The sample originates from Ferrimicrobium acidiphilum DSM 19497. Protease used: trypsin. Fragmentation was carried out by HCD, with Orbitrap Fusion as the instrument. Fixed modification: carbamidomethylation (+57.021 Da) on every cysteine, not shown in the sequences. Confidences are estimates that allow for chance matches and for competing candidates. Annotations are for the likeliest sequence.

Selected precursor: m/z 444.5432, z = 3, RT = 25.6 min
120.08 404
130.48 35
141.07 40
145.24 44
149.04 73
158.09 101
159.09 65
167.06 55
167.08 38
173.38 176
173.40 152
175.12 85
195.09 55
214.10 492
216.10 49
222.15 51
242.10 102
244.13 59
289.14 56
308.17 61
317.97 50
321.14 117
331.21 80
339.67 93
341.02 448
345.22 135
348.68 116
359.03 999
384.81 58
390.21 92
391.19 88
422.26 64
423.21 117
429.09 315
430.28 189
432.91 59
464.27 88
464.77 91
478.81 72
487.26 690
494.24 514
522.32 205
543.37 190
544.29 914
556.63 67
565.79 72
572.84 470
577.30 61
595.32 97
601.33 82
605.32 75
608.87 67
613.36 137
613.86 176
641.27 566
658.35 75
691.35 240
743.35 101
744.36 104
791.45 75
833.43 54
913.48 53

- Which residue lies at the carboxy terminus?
  It is arginine (R).

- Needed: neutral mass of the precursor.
  A neutral mass of 1330.608 Da follows from (m/z − 1.00728) × 3.

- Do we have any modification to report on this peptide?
  Yes, record oxidation on M6.

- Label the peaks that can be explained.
  175.12 y_1 +R, 390.21 y_3 +QS, 487.26 y_4 +P, 244.13 y_4^2, 544.29 y_5 +G, 691.35 y_6 +F, 195.09 b_2 +HG, 308.17 b_3 +I, 494.24 b_5 +AD, 641.27 b_6 +M[Oxidation], 321.14 b_6^2, 158.09 y_1-NH3, 423.21 precursor-CH4SO^3, 120.08 imm(F)

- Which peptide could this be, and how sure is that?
  #1 HGIADM[Oxidation]FGPQSR 99%
Likely co-fragmented peptide: VHGVTTPVIVGVR/3 at m/z 445.27, with 331.21 y_3, 430.28 y_4, 543.37 y_5, 595.32 b_6